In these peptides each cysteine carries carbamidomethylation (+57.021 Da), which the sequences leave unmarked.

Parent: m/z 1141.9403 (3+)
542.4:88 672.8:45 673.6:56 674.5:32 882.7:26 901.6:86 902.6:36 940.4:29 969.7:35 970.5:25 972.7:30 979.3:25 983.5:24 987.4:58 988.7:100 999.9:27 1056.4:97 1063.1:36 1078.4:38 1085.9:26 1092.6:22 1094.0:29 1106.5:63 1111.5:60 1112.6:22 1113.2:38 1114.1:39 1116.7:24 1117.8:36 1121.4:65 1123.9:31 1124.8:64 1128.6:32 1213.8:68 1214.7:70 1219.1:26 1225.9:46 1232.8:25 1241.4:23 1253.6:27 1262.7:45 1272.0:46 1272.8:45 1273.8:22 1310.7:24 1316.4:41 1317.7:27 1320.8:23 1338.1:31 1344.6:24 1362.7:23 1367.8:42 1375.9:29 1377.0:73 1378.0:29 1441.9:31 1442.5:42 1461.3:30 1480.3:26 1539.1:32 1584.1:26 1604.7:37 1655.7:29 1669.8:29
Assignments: 542.4 [y5] | 673.6 [y6 +M] | 901.6 [y8 +DI] | 972.7 [y9 +A] | 1085.9 [y10 +L] | 1214.7 [y11 +E] | 1272.0 [y12 +G] | 1106.5 [y23^2] | 1219.1 [y25^2 +LI] | 1094.0 [y33^3] | 987.4 [b9] | 1213.8 [b11 +LI] | 1655.7 [b17] | 1310.7 [b13-17 or b27-18^2] | 1441.9 [b15 or b29^2] | 674.5 [y6 isotope] | 902.6 [y8 isotope] | 1272.8 [y12 isotope]
Top hit: (+43.01)-TKNEADATILIGGGGLTGVELVGELADIMPNLAK (confidence 30%); other (confidence 70%)
Neutral mass: 3422.799 Da

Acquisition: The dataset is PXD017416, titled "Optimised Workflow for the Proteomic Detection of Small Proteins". The analysed material came from Bacillus subtilis subsp. subtilis str. 168. The sample: strain: 168 trp+; material: cells; extract: Lys-C digest; method: LTQ Orbitrap Elite, CID. MS/MS fragmentation: CID. Fragment masses are of low resolution, good to about 0.5 m/z.